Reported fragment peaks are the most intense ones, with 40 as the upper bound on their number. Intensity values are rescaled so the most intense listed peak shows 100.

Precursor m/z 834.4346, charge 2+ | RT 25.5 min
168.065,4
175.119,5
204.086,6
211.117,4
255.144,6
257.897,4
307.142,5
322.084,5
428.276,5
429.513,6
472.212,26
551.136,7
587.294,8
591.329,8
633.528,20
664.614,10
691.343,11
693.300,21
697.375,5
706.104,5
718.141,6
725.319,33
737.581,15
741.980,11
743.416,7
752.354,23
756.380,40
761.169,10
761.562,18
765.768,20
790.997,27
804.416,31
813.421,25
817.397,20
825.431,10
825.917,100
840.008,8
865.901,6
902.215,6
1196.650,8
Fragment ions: y1+ at 175.119; b2-NH3+ at 211.117; y2-NH3+ at 255.144; y3+ at 428.276; b4+ at 472.212; parent-H2O++ at 825.431; parent-NH3++ at 825.917; y10+ at 1196.650
Candidate peptides:
- AREDIQVANNERPR	about even, 60%
- another sequence or form	about even, 40%
Observed mass: 1666.855 Da

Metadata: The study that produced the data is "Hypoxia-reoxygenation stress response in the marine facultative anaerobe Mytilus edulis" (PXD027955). This one is from Mytilus edulis. The sample: material: digestive gland mitochondria; extract: phosphoprotein enrichment; treatment: normoxic control. Proteins were proteolysed with trypsin. Which instrument? Q Exactive.